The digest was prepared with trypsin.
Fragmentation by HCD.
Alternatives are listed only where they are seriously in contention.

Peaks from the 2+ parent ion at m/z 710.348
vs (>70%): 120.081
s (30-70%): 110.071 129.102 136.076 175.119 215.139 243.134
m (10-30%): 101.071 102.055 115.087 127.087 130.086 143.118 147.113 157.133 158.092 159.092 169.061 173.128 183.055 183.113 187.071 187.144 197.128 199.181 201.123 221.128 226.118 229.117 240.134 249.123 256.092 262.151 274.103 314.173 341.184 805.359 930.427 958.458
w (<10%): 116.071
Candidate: TFAGIPC[Carbamidomethyl]GAPLC[Carbamidomethyl]R
Posterior probability: 0.90
Matched intensity: 28%; Bond coverage: 3 of 12; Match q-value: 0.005; Precursor neutral mass: 1418.681 Da; Residues the ladder does not order: T1-F2, A3-I5, P6-C12
Explained peaks:
* 120.08 = imm. F
* 158.09 = y1-NH3
* 175.12 = y1
* 221.13 = a2
* 226.12 = GAP internal
* 249.12 = b2
* 930.43 = y8